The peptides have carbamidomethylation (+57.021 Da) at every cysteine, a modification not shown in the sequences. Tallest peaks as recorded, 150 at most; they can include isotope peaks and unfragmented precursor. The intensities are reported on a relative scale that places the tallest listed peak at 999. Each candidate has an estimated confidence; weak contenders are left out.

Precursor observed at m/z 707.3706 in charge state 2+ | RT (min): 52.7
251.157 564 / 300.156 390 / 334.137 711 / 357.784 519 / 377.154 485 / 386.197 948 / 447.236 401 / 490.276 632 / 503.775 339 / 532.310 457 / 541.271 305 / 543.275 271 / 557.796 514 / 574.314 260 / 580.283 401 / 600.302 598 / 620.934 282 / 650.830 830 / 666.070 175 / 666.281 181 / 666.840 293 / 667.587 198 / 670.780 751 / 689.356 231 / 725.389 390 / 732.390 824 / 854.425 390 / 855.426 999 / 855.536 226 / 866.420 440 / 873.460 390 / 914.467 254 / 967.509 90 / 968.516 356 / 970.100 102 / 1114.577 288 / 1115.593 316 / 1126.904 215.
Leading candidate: LDAFIEALHQEK (99%)
Modifications: none
Molecular formula: C64H100N16O20
Backbone bonds with an ion: 6 of 11
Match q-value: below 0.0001
Protein: Dynamin-like GTPase OPA1, mitochondrial (OPA1, A0A3Q1LJL3)
Protein's organism: Bos taurus
Precursor neutral mass: 1412.727 Da
Labelled peaks:
| m/z | ion |
|---|---|
| 541.27 | y4 |
| 725.39 | y6 |
| 854.43 | y7 |
| 967.51 | y8 |
| 1114.58 | y9 |
| 557.80 | y9²⁺ |
| 650.83 | y11²⁺ |
| 300.16 | b3 |
| 689.36 | b6 |
| 873.46 | b8 |
| 386.20 | y3-H2O |
| 334.14 | int. DAF |

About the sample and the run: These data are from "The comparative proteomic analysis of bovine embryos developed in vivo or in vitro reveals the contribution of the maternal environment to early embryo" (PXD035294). Organism: Bos taurus. The sample: material: pool of 4 embryos; time: 4-6 cell stage. Peptides were produced with trypsin as the protease. Acquisition instrument: timsTOF.